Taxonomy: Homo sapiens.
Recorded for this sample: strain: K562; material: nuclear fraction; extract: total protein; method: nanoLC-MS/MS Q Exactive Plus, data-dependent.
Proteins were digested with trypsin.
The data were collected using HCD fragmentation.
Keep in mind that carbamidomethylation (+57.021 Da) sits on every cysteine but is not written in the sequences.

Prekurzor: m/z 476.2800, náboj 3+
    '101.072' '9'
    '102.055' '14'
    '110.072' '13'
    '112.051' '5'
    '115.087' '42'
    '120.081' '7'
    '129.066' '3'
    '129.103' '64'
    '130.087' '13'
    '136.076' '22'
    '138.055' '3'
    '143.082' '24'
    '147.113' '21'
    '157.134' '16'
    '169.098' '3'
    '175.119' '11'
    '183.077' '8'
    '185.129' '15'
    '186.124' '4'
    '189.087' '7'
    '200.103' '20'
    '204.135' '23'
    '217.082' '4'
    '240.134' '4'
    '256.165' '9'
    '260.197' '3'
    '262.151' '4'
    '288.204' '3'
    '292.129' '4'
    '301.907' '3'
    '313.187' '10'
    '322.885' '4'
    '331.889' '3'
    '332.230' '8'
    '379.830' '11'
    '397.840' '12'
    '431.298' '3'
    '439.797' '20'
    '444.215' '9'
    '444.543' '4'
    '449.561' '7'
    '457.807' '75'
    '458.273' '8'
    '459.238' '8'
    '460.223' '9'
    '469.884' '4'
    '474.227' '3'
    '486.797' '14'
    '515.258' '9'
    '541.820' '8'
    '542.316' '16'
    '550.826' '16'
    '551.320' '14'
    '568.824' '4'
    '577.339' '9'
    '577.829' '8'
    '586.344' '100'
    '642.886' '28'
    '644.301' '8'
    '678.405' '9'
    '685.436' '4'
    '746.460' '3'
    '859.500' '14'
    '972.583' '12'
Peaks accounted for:
101.072	Imm-Q
102.055	Imm-E
115.087	a2
129.103	y1-H2O
130.087	y1-NH3
143.082	b2
147.113	y1
157.134	int(AI-CO)
185.129	int(AI)
186.124	y2-H2O
200.103	int(AQ)
204.135	y2
256.165	b3
313.187	int(IAQ)
332.230	y3
431.298	y4
486.797	y9++
541.820	y10-H2O++
542.316	y10-NH3++
550.826	y10++
551.320	b6-NH3
577.339	y11-H2O++
577.829	y11-NH3++
586.344	y11++
642.886	y12++
678.405	y13++
859.500	y8
972.583	y9
Shortlist:
- AAIAQLNGKEVKGK 90%
Precursor error: -8.5 ppm; Matched intensity: 64%; Backbone bonds with an ion: 10 of 13; Protein match: RNA-binding protein 14 (RBM14, Q96PK6); Position in protein: 127-140; Taxon: Homo sapiens; Observed mass: 1425.818 Da; Order taken from the database: N7-E10